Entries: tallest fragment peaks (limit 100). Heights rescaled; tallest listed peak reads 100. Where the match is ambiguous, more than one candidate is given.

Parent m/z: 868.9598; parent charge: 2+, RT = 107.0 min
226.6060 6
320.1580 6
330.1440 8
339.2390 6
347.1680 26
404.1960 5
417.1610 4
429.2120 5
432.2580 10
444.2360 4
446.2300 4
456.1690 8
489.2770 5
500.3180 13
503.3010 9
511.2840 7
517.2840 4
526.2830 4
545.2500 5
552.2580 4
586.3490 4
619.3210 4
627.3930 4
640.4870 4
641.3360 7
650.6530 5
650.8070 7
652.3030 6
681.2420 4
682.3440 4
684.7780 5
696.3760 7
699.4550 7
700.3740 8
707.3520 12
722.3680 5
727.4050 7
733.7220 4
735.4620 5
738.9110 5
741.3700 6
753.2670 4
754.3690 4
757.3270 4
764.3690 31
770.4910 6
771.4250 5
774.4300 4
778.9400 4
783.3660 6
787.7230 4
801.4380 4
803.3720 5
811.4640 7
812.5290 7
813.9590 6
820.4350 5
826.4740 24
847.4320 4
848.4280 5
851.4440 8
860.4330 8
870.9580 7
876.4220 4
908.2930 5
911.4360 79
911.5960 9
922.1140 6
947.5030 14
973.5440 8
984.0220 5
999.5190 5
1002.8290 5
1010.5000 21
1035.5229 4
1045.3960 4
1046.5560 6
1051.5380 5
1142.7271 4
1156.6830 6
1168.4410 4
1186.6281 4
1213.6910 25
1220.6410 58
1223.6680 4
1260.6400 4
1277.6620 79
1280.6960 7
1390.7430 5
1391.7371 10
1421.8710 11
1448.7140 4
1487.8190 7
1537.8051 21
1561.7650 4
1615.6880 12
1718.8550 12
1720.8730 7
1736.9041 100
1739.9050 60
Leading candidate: AQFIGPLVFGGM[Oxidation]NLTR
P(correct): 99%
Mods: oxidation on M12; Chemical formula: C79H125N21O21S; Mass error: -1.7 ppm; Cleavages seen: 9 of 15; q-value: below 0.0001; Protein: Phosducin-like protein 3 (PDCL3, Q9H2J4); Position in protein: 176-191; Species: Homo sapiens; Residues whose order the peaks leave open: A1-Q2, P6-L7, G11-M12, N13-R16
Peak labels:
  330.1440 b3-NH3
  347.1680 b3
  489.2770 a5
  503.3010 y4
  517.2840 b5
  700.3740 y7-CH4SO
  707.3520 y6
  727.4050 b7
  764.3690 y7
  826.4740 b8
  847.4320 y8-CH4SO
  860.4330 parent-NH3^2
  911.4360 y8
  973.5440 b9
  1010.5000 y9
  1220.6410 y11
  1260.6400 y12-NH3
  1277.6620 y12
  1390.7430 y13
  1537.8051 y14
  1736.9041 parent

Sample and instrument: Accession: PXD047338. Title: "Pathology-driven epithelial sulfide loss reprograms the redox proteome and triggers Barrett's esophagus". The sample under study is from Homo sapiens. Recorded for this sample: material: esophageal biopsy. The protease here was trypsin. Mass spectrometer: timsTOF Pro 2.